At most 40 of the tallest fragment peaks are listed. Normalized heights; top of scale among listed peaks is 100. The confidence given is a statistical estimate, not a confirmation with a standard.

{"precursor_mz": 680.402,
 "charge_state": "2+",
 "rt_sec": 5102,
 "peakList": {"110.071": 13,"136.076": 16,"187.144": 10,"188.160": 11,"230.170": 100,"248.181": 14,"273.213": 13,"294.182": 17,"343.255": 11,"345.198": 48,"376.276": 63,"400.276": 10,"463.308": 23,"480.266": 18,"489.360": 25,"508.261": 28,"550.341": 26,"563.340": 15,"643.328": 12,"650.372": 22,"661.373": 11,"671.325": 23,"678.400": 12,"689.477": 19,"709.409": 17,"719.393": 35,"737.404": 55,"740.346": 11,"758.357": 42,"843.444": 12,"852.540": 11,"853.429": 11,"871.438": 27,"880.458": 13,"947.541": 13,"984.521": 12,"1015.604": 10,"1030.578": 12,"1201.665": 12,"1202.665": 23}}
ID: (tmt)-DYYSLIK(tmt) 99%
Modified residues: a TMT 6/10/11-plex tag on the N-terminus and a TMT 6/10/11-plex tag on K7
Calculated mass: 1358.7851 Da
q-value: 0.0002
Protein match: E3 ubiquitin-protein ligase RNF213 (RNF213, Q63HN8)
Residues: 2955-2961
Observed mass: 1358.789 Da
Residues whose order the peaks leave open: none
Fragment ions: 376.276 (y1), 489.360 (y2), 689.477 (y4), 852.540 (y5), 1015.604 (y6), 345.198 (b1), 508.261 (b2), 671.325 (b3), 758.357 (b4), 871.438 (b5), 984.521 (b6), 740.346 (b4-18), 853.429 (b5-18), 480.266 (a2), 643.328 (a3), 843.444 (a5), 136.076 (immonium Y), 230.170 (cleaved tag)
Likely co-fragmented peptide: (tmt)-IGYSSPLTLSDQSSK(tmt)/3 at m/z 681.05, with 400.276 (b2), 463.308 (y2), 550.341 (y3), 563.340 (b3), 650.372 (b4), 678.400 (y4), 737.404 (b5), 880.458 (y6), 947.541 (b7)

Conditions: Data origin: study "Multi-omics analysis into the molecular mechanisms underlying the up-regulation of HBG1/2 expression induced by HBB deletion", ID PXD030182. The analysed material came from Homo sapiens. FASP trypsin digestion, 6-plex TMT labelling, HPLC peptide fractionation, TiO2 phosphopeptide enrichment; nano-LC (EASY-nLC 1000) C18 gradient with formic acid/acetonitrile, Orbitrap Exploris 480, DDA top-15 HCD. Sample conditions: strain: HUDEP2; material: cells; mixed conditions: wild type and HBB knockout. Protease: trypsin. The data were collected using HCD fragmentation.